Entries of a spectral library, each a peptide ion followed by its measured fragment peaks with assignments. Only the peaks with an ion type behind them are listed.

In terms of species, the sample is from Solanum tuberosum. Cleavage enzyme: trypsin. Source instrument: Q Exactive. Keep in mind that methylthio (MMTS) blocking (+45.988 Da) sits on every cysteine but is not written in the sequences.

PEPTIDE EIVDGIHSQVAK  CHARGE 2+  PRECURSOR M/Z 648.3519
1053.569/21 "y10"
1036.550/4 "y10-NH3"
954.501/24 "y9"
936.493/3 "y9-H2O"
839.474/16 "y8"
782.455/3 "y7"
669.367/24 "y6"
532.310/19 "y5"
527.289/8 "y10++"
477.755/6 "y9++"
452.225/6 "int HSQV"
445.278/4 "y4"
423.200/3 "int DGIH"
420.241/6 "y8++"
353.157/5 "int HSQ"
324.192/5 "b3-H2O"
308.172/3 "int GIH"
272.125/7 "int VDG"
243.135/31 "b2"
218.151/16 "y2"
215.137/100 "a2"
147.113/21 "y1"
130.086/14 "y1-NH3"
110.073/16 "imm. H"
102.056/6 "a1"
Estimated probability: 99%

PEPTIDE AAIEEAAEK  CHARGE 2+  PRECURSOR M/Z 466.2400
860.438/11 "y8"
789.398/47 "y7"
676.314/100 "y6"
658.301/24 "y6-H2O"
547.273/52 "y5"
529.255/13 "y5-H2O"
514.254/5 "b5"
443.214/5 "int AIEE"
418.230/31 "y4"
395.202/6 "y7++"
372.176/7 "int IEE"
347.194/22 "y3"
330.131/13 "int EEA"
276.156/22 "y2"
272.127/9 "int EAA"
258.143/22 "y2-H2O"
256.166/9 "b3"
243.136/28 "int IE"
215.140/29 "int IE-CO"
185.128/15 "int AI"
147.112/36 "y1"
143.083/47 "b2"
129.101/78 "y1-H2O"
115.087/76 "a2"
Estimated probability: 99%

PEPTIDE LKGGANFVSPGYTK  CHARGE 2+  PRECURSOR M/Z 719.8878
1197.590/20 "y12"
1179.576/2 "y12-H2O"
1140.570/2 "y11"
1083.555/2 "y10"
1012.511/5 "y9"
898.467/4 "y8"
874.479/3 "b9"
751.398/6 "y7"
663.345/7 "y13++"
652.329/19 "y6"
634.315/3 "y6-H2O"
565.299/34 "y5"
547.288/4 "y5-H2O"
468.247/7 "y4"
419.194/3 "int PGYT"
411.229/3 "y3"
318.146/4 "int PGY"
248.161/12 "y2"
136.077/9 "imm. Y"
129.103/100 "y1-H2O"
120.082/5 "imm. F"
Estimated probability: 99%

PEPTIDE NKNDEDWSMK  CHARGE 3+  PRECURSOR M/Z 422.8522
666.292/14 "y5"
551.265/21 "y4"
472.217/10 "b4"
455.188/5 "b4-NH3"
365.186/39 "y3"
278.152/20 "y2"
243.146/6 "b2"
226.121/15 "b2-NH3"
159.092/51 "imm. W"
147.114/60 "y1"
129.101/100 "y1-H2O"
104.054/13 "imm. M"
Estimated probability: 99%

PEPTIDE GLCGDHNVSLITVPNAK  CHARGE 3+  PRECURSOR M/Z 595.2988
1042.446/9 "b10"
1024.431/6 "b10-H2O"
929.359/11 "b9"
911.349/11 "b9-H2O"
842.328/7 "b8"
814.330/3 "a8"
629.353/31 "y6"
528.310/15 "y5"
429.246/100 "y4"
412.218/9 "y4-NH3"
411.235/4 "y4-H2O"
332.193/7 "y3"
315.165/4 "y3-NH3"
301.149/4 "int NVS"
283.141/17 "int PNA"
218.147/12 "y2"
215.140/5 "int IT"
212.105/17 "int PN"
171.113/12 "b2"
147.111/10 "y1"
143.118/41 "a2"
129.101/22 "y1-H2O"
110.073/11 "imm. H"
Estimated probability: 99%